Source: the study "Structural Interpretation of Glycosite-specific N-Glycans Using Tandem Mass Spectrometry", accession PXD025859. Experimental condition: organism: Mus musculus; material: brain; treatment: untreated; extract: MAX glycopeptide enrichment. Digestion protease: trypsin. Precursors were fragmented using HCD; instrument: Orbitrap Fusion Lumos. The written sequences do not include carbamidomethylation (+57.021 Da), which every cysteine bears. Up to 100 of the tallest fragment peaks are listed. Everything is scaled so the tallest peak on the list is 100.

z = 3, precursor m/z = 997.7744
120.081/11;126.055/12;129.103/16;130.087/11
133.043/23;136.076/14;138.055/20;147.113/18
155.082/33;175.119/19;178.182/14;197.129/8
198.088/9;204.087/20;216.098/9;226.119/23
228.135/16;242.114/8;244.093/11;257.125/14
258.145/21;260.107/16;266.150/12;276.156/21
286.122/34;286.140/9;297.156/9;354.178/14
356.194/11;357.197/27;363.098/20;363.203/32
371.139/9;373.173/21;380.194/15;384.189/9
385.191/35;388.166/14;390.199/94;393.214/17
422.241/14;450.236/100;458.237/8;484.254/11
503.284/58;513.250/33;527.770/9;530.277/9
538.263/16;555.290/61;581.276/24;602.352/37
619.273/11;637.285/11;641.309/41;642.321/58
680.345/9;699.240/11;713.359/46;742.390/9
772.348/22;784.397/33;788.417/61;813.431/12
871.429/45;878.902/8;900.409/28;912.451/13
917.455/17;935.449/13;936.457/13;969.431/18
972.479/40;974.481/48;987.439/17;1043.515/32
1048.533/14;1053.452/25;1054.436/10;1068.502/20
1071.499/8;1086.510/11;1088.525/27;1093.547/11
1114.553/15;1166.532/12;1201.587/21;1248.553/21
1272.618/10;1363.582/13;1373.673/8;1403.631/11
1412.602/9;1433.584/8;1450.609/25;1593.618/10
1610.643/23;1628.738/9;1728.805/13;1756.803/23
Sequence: (-17.03)-QLAPGMVQQMQSVCSDCNGEGEVINEK
Probability correct: 98%
PTMs: cyclisation to pyroglutamate on the N-terminus | Formula: C120H195N35O46S4 | Bond coverage: 18 of 26 | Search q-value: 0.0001
What each peak is: 129.103 is y1-H2O+ | 130.087 is y1-NH3+ | 133.043 is immonium C(cam) | 147.113 is y1+ | 197.129 is a2+ | 226.119 is internal-APG | 244.093 is internal-GEG | 258.145 is y2-H2O+ | 276.156 is y2+ | 286.122 is internal-PGM | 286.140 is internal-GEV | 356.194 is internal-VQQ | 357.197 is y6-H2O++ | 363.098 is internal-CSD | 373.173 is y3-NH3+ | 385.191 is internal-PGMV | 388.166 is internal-QQM | 390.199 is y3+ | 393.214 is b4+ | 422.241 is a5+ | 450.236 is b5+ | 503.284 is y4+ | 513.250 is internal-PGMVQ | 581.276 is b6+ | 602.352 is y5+ | 641.309 is internal-PGMVQQ | 680.345 is b7+ | 788.417 is y7+ | 917.455 is y8+ | 936.457 is b9+ | 974.481 is y9+ | 1071.499 is y10-NH3+ | 1088.525 is y10+ | 1248.553 is y11+ | 1363.582 is y12+ | 1433.584 is y13-NH3+ | 1450.609 is y13+ | 1593.618 is y14-NH3+ | 1610.643 is y14+ | 1628.738 is b15+